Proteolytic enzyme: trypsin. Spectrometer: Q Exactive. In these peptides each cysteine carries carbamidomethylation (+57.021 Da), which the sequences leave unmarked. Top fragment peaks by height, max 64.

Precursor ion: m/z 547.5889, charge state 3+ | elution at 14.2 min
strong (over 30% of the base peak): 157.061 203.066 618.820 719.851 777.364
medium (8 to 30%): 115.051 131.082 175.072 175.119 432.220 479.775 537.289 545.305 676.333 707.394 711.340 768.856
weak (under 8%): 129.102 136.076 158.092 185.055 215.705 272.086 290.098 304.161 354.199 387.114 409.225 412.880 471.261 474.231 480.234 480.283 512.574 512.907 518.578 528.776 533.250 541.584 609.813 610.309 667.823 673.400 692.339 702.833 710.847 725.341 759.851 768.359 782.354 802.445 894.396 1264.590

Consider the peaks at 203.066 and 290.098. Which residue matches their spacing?
Gap of 87.032 observed, consistent with residue mass 87.032 for serine (S).

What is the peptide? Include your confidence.
SDSDYDREKLQER
Confidence: almost certain

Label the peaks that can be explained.
y11^2+: 719.851
y9^2+: 618.820
b2: 203.066
y12^2+: 777.364
a2: 175.072
y10^2+: 676.333
y7^2+: 479.775
y1: 175.119
y11-NH3^2+: 711.340
y4: 545.305
y8^2+: 537.289
y3: 432.220
y12-NH3^2+: 768.856
p-H2O^3+: 541.584
y11^3+: 480.234
y9-NH3^2+: 610.309
y12-H2O^2+: 768.359
y11-H2O^2+: 710.847
immonium Y: 136.076
y10-NH3^2+: 667.823
y7-NH3^2+: 471.261
y9-H2O^2+: 609.813
y12^3+: 518.578
y5: 673.400
b4-H2O: 387.114
y2: 304.161
y8-NH3^2+: 528.776
b3-H2O: 272.086
b3: 290.098
y6: 802.445
y1-NH3: 158.092
b2-H2O: 185.055